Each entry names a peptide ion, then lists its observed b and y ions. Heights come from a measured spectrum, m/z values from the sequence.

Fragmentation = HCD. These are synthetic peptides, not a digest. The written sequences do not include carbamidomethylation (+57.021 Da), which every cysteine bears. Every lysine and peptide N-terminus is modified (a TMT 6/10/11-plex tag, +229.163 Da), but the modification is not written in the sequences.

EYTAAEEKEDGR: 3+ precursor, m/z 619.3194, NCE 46
175.119 240 y1
232.140 999 y2
347.167 100 y3
359.213 260 b1
417.238 40 y5^2
476.210 30 y4
481.759 20 y6^2
522.276 160 b2
623.324 190 b3
667.841 20 y10^2
690.874 20 b8^2
694.361 160 b4
765.398 110 b5
812.909 40 b10^2
841.420 20 b11^2
894.441 60 b6
1023.483 30 b7
1162.590 20 y8

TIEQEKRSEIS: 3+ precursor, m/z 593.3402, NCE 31
106.050 25 y1
219.134 74 y2
331.218 99 b1
444.302 86 b2
474.787 999 y6^2
573.345 444 b3
591.310 37 y5
603.338 641 y8^2
667.859 62 y9^2
701.403 86 b4
724.401 173 y10^2
780.443 49 b9^2
830.446 222 b5

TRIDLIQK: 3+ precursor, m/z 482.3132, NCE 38
244.163 100 b2^2
309.213 70 y3^2
358.219 999 b4^2
376.276 220 y1
414.761 70 b5^2
471.303 60 b6^2
504.334 380 y2
535.332 50 b7^2
617.418 130 y3
715.430 80 b4
730.502 260 y4
828.514 50 b5
941.598 70 b6

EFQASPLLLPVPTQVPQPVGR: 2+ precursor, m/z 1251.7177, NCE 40
175.119 80 y1
232.140 50 y2
359.213 589 b1
428.262 200 y4
506.281 420 b2
556.320 20 y5
634.340 899 b3
653.373 470 y6
705.377 659 b4
752.441 100 y7
792.409 779 b5
880.500 60 y8
889.462 70 b6
981.548 30 y9
1002.546 490 b7
1078.600 430 y10
1115.630 390 b8
1177.669 50 y11
1228.714 220 b9
1274.722 999 y12
1325.767 10 b10
1387.806 290 y13
1424.835 40 b11
1500.890 150 y14
1613.974 50 y15
1711.026 440 y16
1798.058 160 y17
1869.096 110 y18
1997.154 20 y19

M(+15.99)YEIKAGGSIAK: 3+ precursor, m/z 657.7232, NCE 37
376.276 729 y1
377.206 230 b1
447.313 789 y2
540.269 60 b2
560.397 310 y3
570.330 150 b5^2
595.387 589 y8^2
605.849 90 b6^2
634.360 90 b7^2
647.429 240 y4
651.929 829 y9^2
662.870 50 b8^2
669.312 160 b3
704.450 350 y5
706.386 140 b9^2
716.450 440 y10^2
761.472 919 y6
762.928 80 b10^2
782.396 60 b4
797.982 999 y11^2
832.509 949 y7
1189.767 80 y8
1524.850 20 b10

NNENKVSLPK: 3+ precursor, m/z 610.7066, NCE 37
237.168 20 y2^2
344.213 130 b1
376.276 170 y1
458.256 70 b2
473.328 999 y2
529.803 310 b5^2
579.338 250 b6^2
586.413 90 y3
587.299 130 b3
622.411 150 y7^2
622.854 460 b7^2
673.445 310 y4
679.396 310 b8^2
686.932 50 y8^2
701.342 80 b4
727.922 20 b9^2
743.953 90 y9^2
772.513 120 y5
1058.599 30 b5
1157.668 30 b6
1244.700 50 b7
1357.784 60 b8

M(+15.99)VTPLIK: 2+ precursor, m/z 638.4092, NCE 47
350.252 10 y4^2
376.276 999 y1
377.206 270 b1
476.274 50 b2
489.360 370 y2
577.322 30 b3
602.444 90 y3
699.497 639 y4
800.544 80 y5
899.613 30 y6

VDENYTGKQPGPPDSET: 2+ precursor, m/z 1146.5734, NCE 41
329.239 380 b1
444.266 999 b2
548.220 200 y5
573.308 330 b3
645.273 839 y6
683.374 310 b8^2
687.351 410 b4
702.294 50 y7
747.404 330 b9^2
795.930 50 b10^2
799.347 160 y8
824.441 100 b11^2
850.414 200 b5
872.967 20 b12^2
921.494 40 b13^2
951.462 80 b6
1008.484 120 b7
1365.741 50 b8
1493.800 30 b9

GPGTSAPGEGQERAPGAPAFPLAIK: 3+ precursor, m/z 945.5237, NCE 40
287.192 490 b1
376.276 979 y1
384.244 30 b2
385.771 40 y5^2
441.266 130 b3
489.360 490 y2
542.314 250 b4
560.397 509 y3
629.346 490 b5
673.481 130 y4
700.383 799 b6
727.365 280 b13^2
762.884 90 b14^2
769.474 120 y13^2
770.534 999 y5
833.996 20 y14^2
839.921 110 b16^2
854.457 90 b8
875.440 260 b17^2
917.602 180 y6
923.966 80 b18^2
926.536 180 y16^2
959.484 430 b19^2
983.500 250 b9
988.639 50 y7
1033.019 400 b20^2
1040.521 70 b10
1068.094 250 y19^2
1081.545 100 b21^2
1085.692 290 y8
1103.613 50 y20^2
1138.087 190 b22^2
1147.129 70 y21^2
1156.729 40 y9
1168.580 110 b11
1173.606 180 b23^2
1197.653 30 y22^2
1213.751 40 y10
1226.163 20 y23^2
1230.148 40 b24^2
1274.690 110 y24^2
1297.622 100 b12
1310.803 130 y11
1381.840 70 y12
1453.723 30 b13
1749.872 30 b17

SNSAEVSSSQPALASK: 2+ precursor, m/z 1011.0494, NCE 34
317.202 140 b1
376.276 350 y1
431.245 150 b2
463.308 509 y2
518.277 160 b3
534.345 490 y3
589.314 210 b4
647.429 250 y4
718.357 619 b5
815.519 999 y6
817.425 450 b6
904.457 230 b7
943.577 90 y7
991.489 110 b8
1030.609 110 y8
1078.521 110 b9
1117.641 90 y9
1204.673 250 y10
1206.580 330 b10
1303.742 90 y11
1374.670 60 b12
1432.785 30 y12
1487.754 50 b13
1503.822 20 y13

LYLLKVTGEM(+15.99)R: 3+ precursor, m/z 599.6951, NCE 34
175.119 125 y1
322.154 250 y2
343.254 125 b1
545.375 250 b5^2
594.910 250 b6^2
645.433 125 b7^2
738.466 999 b9^2

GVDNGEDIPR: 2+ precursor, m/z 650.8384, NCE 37
175.119 340 y1
272.172 380 y2
287.192 120 b1
385.256 999 y3
386.260 330 b2
500.283 130 y4
501.287 480 b3
615.330 80 b4
672.351 80 b5
686.347 40 y6
800.390 270 y7
801.394 220 b6
915.417 50 y8
916.421 849 b7
1014.485 20 y9
1029.505 100 b8